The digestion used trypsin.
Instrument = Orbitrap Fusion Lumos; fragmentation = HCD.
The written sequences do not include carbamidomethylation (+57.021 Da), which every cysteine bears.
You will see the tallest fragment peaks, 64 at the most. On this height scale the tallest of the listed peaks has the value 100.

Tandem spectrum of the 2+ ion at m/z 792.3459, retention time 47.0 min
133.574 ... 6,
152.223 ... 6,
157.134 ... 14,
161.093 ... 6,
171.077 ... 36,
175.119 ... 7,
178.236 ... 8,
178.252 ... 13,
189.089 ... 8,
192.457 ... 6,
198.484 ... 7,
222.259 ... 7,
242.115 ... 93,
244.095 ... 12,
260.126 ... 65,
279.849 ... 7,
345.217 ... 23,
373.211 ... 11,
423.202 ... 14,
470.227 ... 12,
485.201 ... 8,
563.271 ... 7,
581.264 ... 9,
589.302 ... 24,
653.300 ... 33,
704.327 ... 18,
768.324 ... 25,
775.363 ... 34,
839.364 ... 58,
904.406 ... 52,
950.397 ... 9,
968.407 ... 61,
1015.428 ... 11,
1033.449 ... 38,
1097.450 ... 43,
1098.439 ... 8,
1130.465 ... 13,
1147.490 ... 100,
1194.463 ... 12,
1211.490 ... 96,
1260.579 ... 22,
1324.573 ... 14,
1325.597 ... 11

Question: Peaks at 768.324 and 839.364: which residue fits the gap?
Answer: Measured gap 71.040 versus residue mass 71.037: a match to alanine (A).

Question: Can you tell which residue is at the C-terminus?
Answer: Arginine (R)

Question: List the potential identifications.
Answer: TSAINEEADTETM(ox)R
Confidence in the match: confident

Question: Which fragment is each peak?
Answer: 161.093 [a2]; 171.077 [b2-18]; 175.119 [y1]; 189.089 [b2]; 242.115 [b3-18]; 244.095 [int(NE)]; 260.126 [b3]; 345.217 [a4]; 373.211 [b4]; 423.202 [y3]; 470.227 [b5-17]; 589.302 [y5-64]; 653.300 [y5]; 704.327 [y6-64]; 768.324 [y6]; 775.363 [y7-64]; 839.364 [y7]; 904.406 [y8-64]; 950.397 [y8-18]; 968.407 [y8]; 1015.428 [b10-17]; 1033.449 [y9-64]; 1097.450 [y9]; 1147.490 [y10-64]; 1194.463 [y10-17]; 1211.490 [y10]; 1260.579 [y11-64]; 1324.573 [y11]

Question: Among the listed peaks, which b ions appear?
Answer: b2, b3 and b4.

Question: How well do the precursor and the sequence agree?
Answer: Taking 792.3463 as the calculated m/z, the error equals -0.5 ppm.